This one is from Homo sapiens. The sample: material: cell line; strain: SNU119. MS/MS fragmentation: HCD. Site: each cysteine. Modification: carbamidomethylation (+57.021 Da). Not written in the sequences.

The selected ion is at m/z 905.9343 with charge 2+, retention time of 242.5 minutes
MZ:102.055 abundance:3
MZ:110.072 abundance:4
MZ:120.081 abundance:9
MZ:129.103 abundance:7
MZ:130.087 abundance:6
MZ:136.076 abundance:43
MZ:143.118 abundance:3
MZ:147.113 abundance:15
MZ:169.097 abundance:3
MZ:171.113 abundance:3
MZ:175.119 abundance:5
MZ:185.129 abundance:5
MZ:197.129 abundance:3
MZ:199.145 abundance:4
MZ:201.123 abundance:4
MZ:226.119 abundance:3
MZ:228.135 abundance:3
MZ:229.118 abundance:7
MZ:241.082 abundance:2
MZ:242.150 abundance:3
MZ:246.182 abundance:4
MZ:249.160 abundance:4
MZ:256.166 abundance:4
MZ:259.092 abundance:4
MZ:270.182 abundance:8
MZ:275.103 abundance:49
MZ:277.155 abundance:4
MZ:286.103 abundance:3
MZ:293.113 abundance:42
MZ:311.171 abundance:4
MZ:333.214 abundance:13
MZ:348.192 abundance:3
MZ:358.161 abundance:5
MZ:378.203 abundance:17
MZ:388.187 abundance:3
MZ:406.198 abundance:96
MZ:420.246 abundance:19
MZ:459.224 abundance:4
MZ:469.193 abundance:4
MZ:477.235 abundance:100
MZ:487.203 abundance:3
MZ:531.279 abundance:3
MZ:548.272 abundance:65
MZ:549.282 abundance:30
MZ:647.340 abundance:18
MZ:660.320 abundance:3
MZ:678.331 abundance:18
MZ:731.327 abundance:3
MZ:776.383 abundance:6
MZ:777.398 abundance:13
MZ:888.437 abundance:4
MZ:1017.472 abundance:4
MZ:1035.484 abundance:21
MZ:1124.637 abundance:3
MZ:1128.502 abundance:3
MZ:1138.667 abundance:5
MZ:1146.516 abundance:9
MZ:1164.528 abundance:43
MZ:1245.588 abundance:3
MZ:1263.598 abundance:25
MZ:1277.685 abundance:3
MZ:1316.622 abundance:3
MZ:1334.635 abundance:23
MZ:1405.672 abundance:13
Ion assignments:
147.113: y1
246.182: y2
333.214: y3
420.246: y4
678.331: y6
777.398: y7
1035.484: y9
1164.528: y10
1263.598: y11
1334.635: y12
1405.672: y13
293.113: b2
406.198: b3
477.235: b4
548.272: b5
647.340: b6
776.383: b7
129.103: y1-18
130.087: y1-17
531.279: y5-18
660.320: y6-18
888.437: y8-18
1017.472: y9-18
1146.516: y10-18
1245.588: y11-18
1316.622: y12-18
275.103: b2-18
388.187: b3-18
459.224: b4-18
102.055: a1
378.203: a3
143.118: AV-28 internal
171.113: AV internal
185.129: LA internal
201.123: VE-28 internal
229.118: VE internal
241.082: EE-18 internal
242.150: AAV internal
249.160: YL-28 internal
256.166: LAA internal
259.092: EE internal
277.155: YL internal
348.192: YLA internal
358.161: VEE internal
487.203: VEEE internal
136.076: imm. Y
Candidates:
  [Acetyl]-SYLAAVEEEVEESSVK, probability 0.99
Chemical formula: C78H123N17O32 | Precursor error: +1.1 ppm | Matched intensity: 88% | From protein: Nesprin-2 (SYNE2, Q8WXH0) | Residues: 4110-4125 | Protein's organism: Homo sapiens | Precursor neutral mass: 1809.854 Da | Residues whose order the peaks leave open: S1-Y2